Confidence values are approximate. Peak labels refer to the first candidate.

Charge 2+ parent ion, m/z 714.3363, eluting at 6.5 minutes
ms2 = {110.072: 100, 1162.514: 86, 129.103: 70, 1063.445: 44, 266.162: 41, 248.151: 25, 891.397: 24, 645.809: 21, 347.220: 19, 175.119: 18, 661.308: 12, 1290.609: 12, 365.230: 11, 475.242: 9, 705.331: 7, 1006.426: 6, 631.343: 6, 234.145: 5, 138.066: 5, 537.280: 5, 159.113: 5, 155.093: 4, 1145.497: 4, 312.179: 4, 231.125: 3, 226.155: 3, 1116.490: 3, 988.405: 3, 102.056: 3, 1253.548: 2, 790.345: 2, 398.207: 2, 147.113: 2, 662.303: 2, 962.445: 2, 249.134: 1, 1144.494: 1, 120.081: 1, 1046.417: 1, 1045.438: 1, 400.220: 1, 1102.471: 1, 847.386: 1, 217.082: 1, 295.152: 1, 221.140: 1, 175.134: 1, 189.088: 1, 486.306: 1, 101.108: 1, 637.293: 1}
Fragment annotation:
imm H 110.072
y10 1162.514
y9 1063.445
b2 266.162
b2-H2O 248.151
y7 891.397
y11 2+ 645.809
b3-H2O 347.220
y1 175.119
y5 661.308
y11 1290.609
b3 365.230
y3 475.242
p-H2O 2+ 705.331
y8 1006.426
b5 537.280
y10-NH3 1145.497
y2 312.179
b10 1116.490
y8-H2O 988.405
imm E 102.056
b11 1253.548
y6 790.345
b2-NH3 249.134
y9-NH3 1046.417
y9-H2O 1045.438
int(KVGD) 400.220
int(DT) 217.082
y2-NH3 295.152
int(DT-CO) 189.088
imm K 101.108
y11-NH3 2+ 637.293
Leading candidate: HKVGDTEGEYHR
Reliability: 99%
PTMs: none | Formula: C60H90N20O21 | Monoisotopic mass: 1426.6589 Da | Mass error: -0.6 ppm | Cleavages seen: 10 of 11 | Species: Homo sapiens | Neutral mass: 1426.658 Da

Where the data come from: The sample was taken from Homo sapiens. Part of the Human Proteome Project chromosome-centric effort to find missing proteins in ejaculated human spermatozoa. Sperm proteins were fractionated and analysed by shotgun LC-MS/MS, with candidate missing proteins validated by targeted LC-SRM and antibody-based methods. Conditions of this sample: material: ejaculated spermatozoa. The protease here was trypsin. Fragment ions were generated by HCD.